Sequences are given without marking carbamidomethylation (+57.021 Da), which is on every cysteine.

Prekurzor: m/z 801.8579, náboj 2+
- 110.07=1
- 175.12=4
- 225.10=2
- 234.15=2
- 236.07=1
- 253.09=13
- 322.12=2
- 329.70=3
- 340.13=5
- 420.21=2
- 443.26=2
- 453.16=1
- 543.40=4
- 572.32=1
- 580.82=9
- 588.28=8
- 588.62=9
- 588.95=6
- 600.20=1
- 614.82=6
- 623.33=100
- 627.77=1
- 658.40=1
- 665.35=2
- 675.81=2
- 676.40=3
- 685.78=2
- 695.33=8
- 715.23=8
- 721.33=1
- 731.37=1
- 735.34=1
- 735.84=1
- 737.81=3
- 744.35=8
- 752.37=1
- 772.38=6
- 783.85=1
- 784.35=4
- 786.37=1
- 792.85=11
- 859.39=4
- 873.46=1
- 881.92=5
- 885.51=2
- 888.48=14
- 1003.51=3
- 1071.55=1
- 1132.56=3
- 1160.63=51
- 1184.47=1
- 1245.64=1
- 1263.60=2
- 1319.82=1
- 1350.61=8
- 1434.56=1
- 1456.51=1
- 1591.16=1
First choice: DHSMEDPDKKGESK
Confidence: 99%
Modified residues: none; Molecular formula: C64H103N19O27S; Error: +1.3 ppm; Share of listed intensity explained: 27%; Backbone bonds with an ion: 9 of 13
Ion assignments: 888.48 -> y8; 253.09 -> b2; 792.85 -> precursor-H2O 2+; 715.23 -> b6; 1350.61 -> y12; 744.35 -> y13 2+; 340.13 -> b3; 676.40 -> y6; 1003.51 -> y9; 1132.56 -> y10; 234.15 -> y2; 322.12 -> b3-H2O; 675.81 -> y12 2+; 443.26 -> int. KKGE; 420.21 -> y4; 1263.60 -> y11; 225.10 -> a2; 735.84 -> y13-NH3 2+; 735.34 -> y13-H2O 2+; 110.07 -> immonium H; 600.20 -> b5; 453.16 -> b4-H2O; 658.40 -> y6-H2O

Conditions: The sample originates from Homo sapiens. Sample conditions: strain: HCC1937; material: cells; extract: HLA class I bound peptides (immunoprecipitation); method: Q Exactive. The data were collected using HCD fragmentation.